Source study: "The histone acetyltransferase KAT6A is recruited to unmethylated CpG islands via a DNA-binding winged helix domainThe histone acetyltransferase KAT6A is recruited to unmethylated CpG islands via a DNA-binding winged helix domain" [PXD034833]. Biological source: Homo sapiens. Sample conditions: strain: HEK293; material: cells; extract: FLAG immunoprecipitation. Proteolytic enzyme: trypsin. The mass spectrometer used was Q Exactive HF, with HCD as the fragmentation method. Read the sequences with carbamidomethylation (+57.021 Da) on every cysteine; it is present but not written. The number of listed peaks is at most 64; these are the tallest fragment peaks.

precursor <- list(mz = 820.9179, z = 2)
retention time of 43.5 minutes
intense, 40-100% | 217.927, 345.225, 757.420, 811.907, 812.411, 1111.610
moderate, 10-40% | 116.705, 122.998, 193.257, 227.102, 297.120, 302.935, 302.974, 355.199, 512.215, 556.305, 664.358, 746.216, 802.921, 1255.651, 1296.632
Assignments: 345.23 is y3 +LGR; 757.42 is y7; 1111.61 is y10 +PEK; 556.31 is y10 2+; 1255.65 is y12 +GS; 1296.63 is b13; 297.12 is b3-H2O; 512.22 is b6-H2O; 811.91 is p-H2O 2+; 812.41 is p-NH3 2+; 227.10 is int. PE; 355.20 is int. PEK
Best candidate: EGQAGSPEKPLSDLGR
Match confidence: good
Other possibilities: -
Modified residues: none; Calculated mass: 1639.8166 Da; Matched intensity: 72%; Order not shown by the fragments: E1-A4, G5-S6, P7-K9, P10-D13, L14-R16